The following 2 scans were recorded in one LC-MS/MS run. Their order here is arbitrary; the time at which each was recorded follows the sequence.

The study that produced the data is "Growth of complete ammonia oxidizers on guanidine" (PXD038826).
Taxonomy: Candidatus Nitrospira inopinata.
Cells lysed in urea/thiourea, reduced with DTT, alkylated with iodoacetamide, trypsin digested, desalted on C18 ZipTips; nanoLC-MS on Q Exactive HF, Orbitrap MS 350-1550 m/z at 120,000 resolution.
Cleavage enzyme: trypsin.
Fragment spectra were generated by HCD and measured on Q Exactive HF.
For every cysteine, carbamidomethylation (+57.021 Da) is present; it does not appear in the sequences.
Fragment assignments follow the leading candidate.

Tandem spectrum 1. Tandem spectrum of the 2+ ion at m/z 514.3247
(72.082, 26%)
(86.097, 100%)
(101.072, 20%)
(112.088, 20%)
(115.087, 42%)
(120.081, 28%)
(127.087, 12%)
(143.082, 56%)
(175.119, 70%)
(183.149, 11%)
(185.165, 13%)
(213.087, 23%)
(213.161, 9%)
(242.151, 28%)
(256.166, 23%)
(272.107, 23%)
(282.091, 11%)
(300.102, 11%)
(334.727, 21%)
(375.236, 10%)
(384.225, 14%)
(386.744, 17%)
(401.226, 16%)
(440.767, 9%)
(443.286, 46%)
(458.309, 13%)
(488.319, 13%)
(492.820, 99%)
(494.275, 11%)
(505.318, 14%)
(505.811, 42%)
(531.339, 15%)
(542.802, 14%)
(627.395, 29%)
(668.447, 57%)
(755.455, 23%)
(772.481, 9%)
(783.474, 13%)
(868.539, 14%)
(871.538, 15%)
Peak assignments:
m/z 175.119: y1
m/z 531.339: y4
m/z 772.481: y6
m/z 386.744: y6²⁺
m/z 443.286: y7²⁺
m/z 143.082: b1
m/z 256.166: b2
m/z 384.225: b3
m/z 401.226: y3-NH3
m/z 627.395: y5-NH3
m/z 755.455: y6-NH3
m/z 868.539: y7-NH3
m/z 115.087: a1
m/z 505.318: precursor-H2O²⁺
m/z 505.811: precursor-NH3²⁺
m/z 242.151: internal LQ
m/z 72.082: imm V
m/z 86.097: imm L/I
m/z 101.072: imm Q
m/z 112.088: imm R-NH3
ID: (carb)-VLQILSRR
Confidence: 90%
Elution time: 50.0 minutes

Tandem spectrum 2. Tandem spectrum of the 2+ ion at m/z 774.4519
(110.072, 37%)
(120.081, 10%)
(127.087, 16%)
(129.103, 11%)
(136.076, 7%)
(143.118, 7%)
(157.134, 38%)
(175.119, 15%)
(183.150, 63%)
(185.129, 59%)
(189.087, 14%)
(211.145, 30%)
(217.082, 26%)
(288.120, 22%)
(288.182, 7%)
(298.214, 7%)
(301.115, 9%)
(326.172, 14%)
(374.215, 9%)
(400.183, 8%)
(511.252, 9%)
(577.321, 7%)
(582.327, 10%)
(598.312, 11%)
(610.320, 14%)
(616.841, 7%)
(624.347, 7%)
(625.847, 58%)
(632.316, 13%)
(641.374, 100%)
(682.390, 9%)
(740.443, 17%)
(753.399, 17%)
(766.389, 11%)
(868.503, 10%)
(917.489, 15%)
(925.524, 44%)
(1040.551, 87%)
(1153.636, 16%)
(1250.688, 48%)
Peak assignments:
m/z 374.215: y3
m/z 641.374: y6
m/z 740.443: y7
m/z 868.503: y8
m/z 925.524: y9
m/z 1040.551: y10
m/z 1153.636: y11
m/z 577.321: y11²⁺
m/z 1250.688: y12
m/z 625.847: y12²⁺
m/z 682.390: y13²⁺
m/z 185.129: b2
m/z 298.214: b3
m/z 624.347: y6-NH3
m/z 616.841: y12-H2O²⁺
m/z 157.134: a2
m/z 183.150: internal LP-CO
m/z 211.145: internal LP
m/z 301.115: internal DGQ
m/z 326.172: internal PLD
m/z 400.183: internal DGQV
m/z 511.252: internal PLDGQ
m/z 610.320: internal PLDGQV
ID: AILPLDGQVPAVQRA
Confidence: 99%
Elution time: 42.7 minutes